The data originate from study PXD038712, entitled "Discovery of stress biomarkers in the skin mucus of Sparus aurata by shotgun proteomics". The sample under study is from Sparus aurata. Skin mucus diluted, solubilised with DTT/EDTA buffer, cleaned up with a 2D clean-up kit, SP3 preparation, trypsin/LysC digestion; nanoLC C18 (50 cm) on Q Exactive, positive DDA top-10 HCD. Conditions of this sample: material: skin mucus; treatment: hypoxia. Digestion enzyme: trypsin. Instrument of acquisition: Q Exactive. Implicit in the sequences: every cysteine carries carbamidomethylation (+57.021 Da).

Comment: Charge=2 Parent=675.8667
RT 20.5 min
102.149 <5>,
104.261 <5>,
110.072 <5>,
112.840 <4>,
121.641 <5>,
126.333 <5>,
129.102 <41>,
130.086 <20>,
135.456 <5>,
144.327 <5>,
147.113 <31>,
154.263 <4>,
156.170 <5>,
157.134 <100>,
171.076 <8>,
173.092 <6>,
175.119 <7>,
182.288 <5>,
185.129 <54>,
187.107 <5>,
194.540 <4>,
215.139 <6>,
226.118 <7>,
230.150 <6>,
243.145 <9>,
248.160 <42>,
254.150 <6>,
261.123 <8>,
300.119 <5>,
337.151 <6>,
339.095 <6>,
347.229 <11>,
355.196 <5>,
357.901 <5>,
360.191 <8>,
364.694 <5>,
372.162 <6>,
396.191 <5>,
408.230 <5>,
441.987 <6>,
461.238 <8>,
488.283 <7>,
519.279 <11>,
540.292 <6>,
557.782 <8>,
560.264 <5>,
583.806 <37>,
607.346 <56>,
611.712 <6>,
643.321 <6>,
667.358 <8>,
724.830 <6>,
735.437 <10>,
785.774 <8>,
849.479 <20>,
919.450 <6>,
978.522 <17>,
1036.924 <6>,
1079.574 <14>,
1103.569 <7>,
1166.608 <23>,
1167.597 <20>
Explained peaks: 147.113 y1 | 248.160 y2 | 347.229 y3 | 607.346 y5 | 735.437 y6 | 849.479 y7 | 978.522 y8 | 1079.574 y9 | 540.292 y9++ | 1166.608 y10 | 583.806 y10++ | 185.129 b2 | 1103.569 b10 | 129.102 y1-H2O | 130.086 y1-NH3 | 230.150 y2-H2O | 254.150 b3-H2O | 355.196 b4-H2O | 157.134 a2 | 667.358 p-NH3++ | 243.145 NK internal | 261.123 PY internal | 360.191 PYV internal | 461.238 PYVT internal | 488.283 KPYV internal
Top candidate: ALSTENKPYVTK, 99%
Modified residues: none
Mass error: -0.2 ppm
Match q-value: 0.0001
From protein: Spectrin alpha chain, non-erythrocytic 1 (SPTAN1, A0A671Y1K4)
Taxon: Sparus aurata
Observed mass: 1349.719 Da